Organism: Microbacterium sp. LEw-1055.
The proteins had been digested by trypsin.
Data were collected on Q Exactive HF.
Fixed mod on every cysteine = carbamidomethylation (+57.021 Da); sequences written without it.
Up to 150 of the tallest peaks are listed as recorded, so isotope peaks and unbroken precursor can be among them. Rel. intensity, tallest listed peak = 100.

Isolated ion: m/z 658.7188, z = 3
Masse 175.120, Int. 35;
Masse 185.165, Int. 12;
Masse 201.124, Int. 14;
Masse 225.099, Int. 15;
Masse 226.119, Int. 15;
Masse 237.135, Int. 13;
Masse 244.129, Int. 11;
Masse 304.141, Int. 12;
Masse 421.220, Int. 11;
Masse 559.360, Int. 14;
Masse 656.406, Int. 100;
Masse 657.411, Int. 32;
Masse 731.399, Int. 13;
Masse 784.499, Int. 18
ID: PSHVLSLLVEDKPGLLTR (90%)
Elemental formula: C89H152N24O26
Precursor mass error: +1.8 ppm
Intensity explained: 87%
Labelled peaks:
175.120  y1+
201.124  int. LS
225.099  int. SH
237.135  int. HV
244.129  int. DK
304.141  b3-H2O+
421.220  b4+
559.360  y5+
656.406  y6+
657.411  y6+ 13C
784.499  y7+